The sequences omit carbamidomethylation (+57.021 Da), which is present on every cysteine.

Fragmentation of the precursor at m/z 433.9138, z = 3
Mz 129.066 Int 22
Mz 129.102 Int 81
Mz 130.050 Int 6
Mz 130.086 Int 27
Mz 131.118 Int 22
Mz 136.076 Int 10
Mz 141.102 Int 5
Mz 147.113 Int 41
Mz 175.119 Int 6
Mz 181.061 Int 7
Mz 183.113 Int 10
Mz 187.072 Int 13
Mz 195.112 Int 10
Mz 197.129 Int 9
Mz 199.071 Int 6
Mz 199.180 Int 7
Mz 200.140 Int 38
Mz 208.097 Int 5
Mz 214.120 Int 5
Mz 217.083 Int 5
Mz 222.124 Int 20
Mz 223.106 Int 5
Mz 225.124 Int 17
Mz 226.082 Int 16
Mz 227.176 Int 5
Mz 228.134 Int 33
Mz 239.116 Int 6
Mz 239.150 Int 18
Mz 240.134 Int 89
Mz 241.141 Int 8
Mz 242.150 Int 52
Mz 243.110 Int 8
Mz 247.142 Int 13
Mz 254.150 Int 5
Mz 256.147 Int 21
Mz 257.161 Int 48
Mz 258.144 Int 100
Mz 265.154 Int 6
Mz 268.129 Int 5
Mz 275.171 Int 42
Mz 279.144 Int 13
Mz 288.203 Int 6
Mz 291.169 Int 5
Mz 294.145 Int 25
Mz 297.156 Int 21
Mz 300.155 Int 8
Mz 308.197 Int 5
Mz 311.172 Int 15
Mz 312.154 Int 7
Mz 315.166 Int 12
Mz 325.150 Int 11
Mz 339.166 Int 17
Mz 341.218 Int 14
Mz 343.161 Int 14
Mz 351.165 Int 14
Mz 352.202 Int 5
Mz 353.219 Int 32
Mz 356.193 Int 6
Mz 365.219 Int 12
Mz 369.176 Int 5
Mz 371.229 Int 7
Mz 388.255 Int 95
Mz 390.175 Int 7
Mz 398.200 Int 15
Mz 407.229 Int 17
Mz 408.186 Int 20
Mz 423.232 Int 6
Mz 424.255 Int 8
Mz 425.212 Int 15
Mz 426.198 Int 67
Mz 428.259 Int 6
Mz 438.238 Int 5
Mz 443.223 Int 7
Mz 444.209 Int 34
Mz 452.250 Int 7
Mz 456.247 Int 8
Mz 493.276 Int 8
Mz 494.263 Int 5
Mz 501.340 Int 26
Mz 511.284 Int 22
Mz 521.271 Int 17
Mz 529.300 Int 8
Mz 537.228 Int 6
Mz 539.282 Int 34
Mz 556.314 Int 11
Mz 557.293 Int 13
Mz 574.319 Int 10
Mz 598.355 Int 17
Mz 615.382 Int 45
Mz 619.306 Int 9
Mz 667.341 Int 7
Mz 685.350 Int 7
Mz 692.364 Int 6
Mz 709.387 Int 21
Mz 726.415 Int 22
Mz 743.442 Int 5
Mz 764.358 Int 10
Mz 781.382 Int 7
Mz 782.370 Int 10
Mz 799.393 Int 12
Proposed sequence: EKGEIQNILQK (very high, 99%)
Chemical formula: C56H98N16O19
Calculated mass: 1298.7194 Da
Precursor error: +0.1 ppm
Explained intensity: 60%
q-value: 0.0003
Organism: Homo sapiens
Measured neutral mass: 1298.720 Da
Order not fixed by the main ion series: E1-K2
Explained peaks:
y_1	147.113
y_2	275.171
y_3	388.255
y_4	501.340
y_5	615.382
y_5++	308.197
y_6	743.442
b_2	258.144
b_3	315.166
b_4	444.209
b_5	557.293
b_6	685.350
b_7	799.393
y_1-H2O	129.102
y_1-NH3	130.086
y_2-H2O	257.161
y_3-NH3	371.229
y_5-NH3	598.355
y_6-NH3	726.415
b_2-H2O	240.134
b_3-H2O	297.156
b_4-H2O	426.198
b_5-H2O	539.282
b_6-H2O	667.341
b_7-H2O	781.382
b_7-NH3	782.370
a_5	529.300
internal GE	187.072
internal IL-CO	199.180
internal NI-CO	200.140
internal IL	227.176
internal NI	228.134
internal IQ	242.150
internal QN	243.110
internal GEI	300.155
internal NIL	341.218
internal IQN	356.193

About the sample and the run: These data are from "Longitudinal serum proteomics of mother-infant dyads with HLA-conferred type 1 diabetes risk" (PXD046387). Organism of origin: Homo sapiens. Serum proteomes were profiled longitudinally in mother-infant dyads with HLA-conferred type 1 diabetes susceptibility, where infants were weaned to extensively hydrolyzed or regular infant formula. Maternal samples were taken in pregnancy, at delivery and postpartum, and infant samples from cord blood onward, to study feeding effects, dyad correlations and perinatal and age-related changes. Recorded for this sample: material: serum; clinical group: HLA-conferred type 1 diabetes risk. Enzymatic digestion was performed using trypsin. The measurements used Q Exactive HF as the mass spectrometer and HCD for fragmentation.